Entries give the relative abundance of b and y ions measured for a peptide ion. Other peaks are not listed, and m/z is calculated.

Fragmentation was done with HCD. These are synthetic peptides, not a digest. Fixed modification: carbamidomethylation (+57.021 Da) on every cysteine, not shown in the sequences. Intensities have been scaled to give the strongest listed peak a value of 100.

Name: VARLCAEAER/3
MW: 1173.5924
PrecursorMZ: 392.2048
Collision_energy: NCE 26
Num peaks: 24
164.111 1 b3++
171.113 2 b2
175.119 6 y1
188.103 1 y3++
220.653 1 b4++
288.143 1 y5++
300.668 4 b5++
304.162 3 y2
327.214 2 b3
336.187 2 b6++
368.158 1 y6++
375.199 20 y3
400.708 1 b7++
424.700 1 y7++
440.298 2 b4
502.751 19 y8++
504.241 14 y4
538.269 100 y9++
575.278 10 y5
600.329 6 b5
671.366 6 b6
735.309 2 y6
800.408 1 b7
848.393 1 y7

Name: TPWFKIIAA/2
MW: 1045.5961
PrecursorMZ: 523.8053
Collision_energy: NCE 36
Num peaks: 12
161.092 100 y2
199.108 41 b2
274.176 10 y3
385.187 40 b3
473.281 31 y8++
515.355 19 y5
532.255 32 b4
660.350 34 b5
662.424 35 y6
773.434 51 b6
848.503 23 y7
886.519 10 b7

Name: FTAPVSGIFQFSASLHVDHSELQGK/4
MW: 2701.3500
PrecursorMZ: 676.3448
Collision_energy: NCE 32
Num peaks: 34
147.113 4 y1
204.134 13 y2
249.123 18 b2
320.160 2 b3
332.193 12 y3
445.277 11 y4
450.565 2 y12+++
474.244 3 y13+++
503.255 2 y14+++
552.278 5 y15+++
575.286 20 y10++
631.828 8 y11++
660.335 15 b7
661.352 16 y6
675.344 19 y12++
710.353 3 b20+++
710.863 25 y13++
754.379 77 y14++
773.419 21 b8
795.073 23 y22+++
798.410 16 y7
818.752 4 y23+++
827.913 100 y15++
891.942 26 y16++
913.437 18 y8
965.476 49 y17++
1012.506 16 y9
1022.018 8 y18++
1050.529 11 y19++
1094.045 49 y20++
1143.579 9 y21++
1149.565 16 y10
1349.681 4 y12
1507.750 3 y14

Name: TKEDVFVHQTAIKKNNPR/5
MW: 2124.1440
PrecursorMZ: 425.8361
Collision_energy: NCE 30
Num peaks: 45
136.589 2 y2++
175.119 5 y1
180.100 1 b3++
230.150 13 b2
237.613 11 b4++
272.172 14 y2
287.148 1 b5++
290.515 1 y7+++
314.194 1 y8+++
314.680 10 y5++
347.877 1 y9+++
359.193 5 b3
378.727 20 y6++
386.215 5 y3
390.563 1 y10+++
410.216 1 b7++
435.269 11 y7++
436.249 100 y11+++
469.272 43 y12+++
470.788 7 y8++
474.219 32 b4
478.745 1 b8++
500.258 22 y4
518.295 45 y13+++
521.312 13 y9++
542.775 1 b9++
551.318 6 y14+++
573.288 12 b5
585.341 19 y10++
589.660 2 y15+++
593.299 2 b10++
628.353 17 y5
632.674 1 y16+++
653.871 23 y11++
685.359 1 b12++
703.405 3 y12++
720.356 2 b6
756.448 6 y6
776.939 1 y13++
819.425 1 b7
869.532 1 y7
940.569 1 y8
956.484 1 b8
1041.616 2 y9
1169.675 1 y10

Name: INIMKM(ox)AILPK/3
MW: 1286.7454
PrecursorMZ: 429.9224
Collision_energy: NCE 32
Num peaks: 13
147.113 70 y1
228.134 41 b2
244.166 100 y2
357.250 19 y3
408.754 6 y7++
474.274 10 y8++
541.371 8 y5
571.327 8 b10++
587.838 13 y10++
688.406 14 y6
816.501 12 y7
818.426 8 b7
947.542 10 y8

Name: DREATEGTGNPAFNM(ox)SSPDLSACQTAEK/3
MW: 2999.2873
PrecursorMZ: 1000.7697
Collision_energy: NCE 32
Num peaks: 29
147.113 9 y1
276.155 7 y2
347.193 10 y3
448.240 16 y4
472.215 6 b4
516.223 10 b10++
564.749 7 b11++
573.263 11 b5
576.299 14 y5
610.285 12 y11++
702.305 19 b6
736.329 22 y6
759.327 6 b7
804.341 9 b15++
807.367 25 y7
860.374 11 b8
894.399 45 y8
917.396 17 b9
985.435 7 y18++
1007.483 15 y9
1031.439 100 b10
1122.510 8 y10
1128.492 7 b11
1199.529 25 b12
1219.562 72 y11
1306.594 16 y12
1346.597 18 b13
1393.626 20 y13
1654.705 5 y15